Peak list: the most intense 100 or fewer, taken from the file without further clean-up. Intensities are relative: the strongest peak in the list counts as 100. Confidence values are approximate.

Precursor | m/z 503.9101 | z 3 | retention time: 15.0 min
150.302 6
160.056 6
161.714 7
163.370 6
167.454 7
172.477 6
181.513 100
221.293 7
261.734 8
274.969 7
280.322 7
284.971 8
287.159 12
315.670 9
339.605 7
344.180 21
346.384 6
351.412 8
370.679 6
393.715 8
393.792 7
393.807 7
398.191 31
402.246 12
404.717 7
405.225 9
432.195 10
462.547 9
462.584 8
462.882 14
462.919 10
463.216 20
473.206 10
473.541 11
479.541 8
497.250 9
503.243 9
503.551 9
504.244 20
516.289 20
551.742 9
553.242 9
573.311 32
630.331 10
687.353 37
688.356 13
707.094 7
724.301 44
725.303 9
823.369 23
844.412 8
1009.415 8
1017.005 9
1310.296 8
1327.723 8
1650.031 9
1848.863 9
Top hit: SGPHSSGGGVGGGGGGGLR
Match confidence: highly likely, 90%
Share of listed intensity explained: 35% | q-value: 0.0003 | Protein match: Protein kinase domain-containing protein (CHLRE_02g081950v5, A0A2K3E0L7) | Position in protein: 921-939 | Protein's organism: Chlamydomonas reinhardtii | Measured neutral mass: 1508.708 Da | Residues the ladder does not order: S1-S6, G16-R19
Fragment annotation: [(402.246, "y4"), (516.289, "y6"), (573.311, "y7"), (287.159, "y7++"), (630.331, "y8"), (315.670, "y8++"), (687.353, "y9"), (344.180, "y9++"), (393.715, "y10++"), (553.242, "b6"), (724.301, "b9"), (823.369, "b10"), (688.356, "y9 isotope"), (725.303, "b9 isotope")]

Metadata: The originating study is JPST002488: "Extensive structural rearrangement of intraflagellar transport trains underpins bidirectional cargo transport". The sample material stems from Chlamydomonas reinhardtii. Recorded for this sample: strain: CC-4422 (dhc1b-3, mt+); genotype: dhc1b-3 temperature-sensitive dynein-2 heavy chain mutant; material: cilia; treatment: 34 °C for 10 hours, in situ DSSO cross-linking; medium: Tris-acetate-phosphate (TAP); extract: DSSO cross-linked peptides, size exclusion chromatography fraction; fraction: SEC B12. Proteins were cut into peptides with trypsin. Recorded on Orbitrap Eclipse.